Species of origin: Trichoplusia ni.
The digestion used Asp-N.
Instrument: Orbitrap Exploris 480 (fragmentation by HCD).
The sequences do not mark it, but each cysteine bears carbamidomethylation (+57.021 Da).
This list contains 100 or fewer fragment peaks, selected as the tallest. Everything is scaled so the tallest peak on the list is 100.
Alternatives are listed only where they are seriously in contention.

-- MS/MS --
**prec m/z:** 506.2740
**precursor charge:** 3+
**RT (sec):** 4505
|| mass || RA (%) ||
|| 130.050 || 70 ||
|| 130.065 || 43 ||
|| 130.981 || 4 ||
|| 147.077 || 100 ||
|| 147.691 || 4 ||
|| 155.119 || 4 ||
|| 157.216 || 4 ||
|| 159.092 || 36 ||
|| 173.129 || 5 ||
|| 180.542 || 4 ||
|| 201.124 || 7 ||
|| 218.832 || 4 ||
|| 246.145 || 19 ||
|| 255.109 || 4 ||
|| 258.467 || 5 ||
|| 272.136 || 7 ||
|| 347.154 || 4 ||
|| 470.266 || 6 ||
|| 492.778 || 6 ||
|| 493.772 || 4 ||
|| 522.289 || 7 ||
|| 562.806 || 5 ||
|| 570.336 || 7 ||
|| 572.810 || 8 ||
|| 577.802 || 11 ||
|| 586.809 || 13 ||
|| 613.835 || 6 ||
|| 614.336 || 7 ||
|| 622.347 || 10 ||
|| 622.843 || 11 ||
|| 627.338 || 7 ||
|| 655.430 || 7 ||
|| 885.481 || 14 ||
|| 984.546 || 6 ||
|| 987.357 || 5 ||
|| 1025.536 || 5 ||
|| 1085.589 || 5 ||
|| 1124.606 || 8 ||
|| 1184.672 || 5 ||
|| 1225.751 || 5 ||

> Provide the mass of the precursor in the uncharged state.
In daltons, 1515.800, from (m/z − 1.00728) × 3.

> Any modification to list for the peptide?
No, none to report.

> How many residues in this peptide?
Peptide length = 13 residues.

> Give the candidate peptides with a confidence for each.
#1 DRLGKISDWTVVQ (prob. 99%)

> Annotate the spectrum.
y1 147.077, y2 246.145, b2 272.136, b5 570.336, b8 885.481, b10^2 586.809, y1-NH3 130.050, y5-H2O 614.336, b2-NH3 255.109, b10-H2O^2 577.802, b11-H2O^2 627.338, internal IS-CO 173.129, internal IS 201.124, immonium W 159.092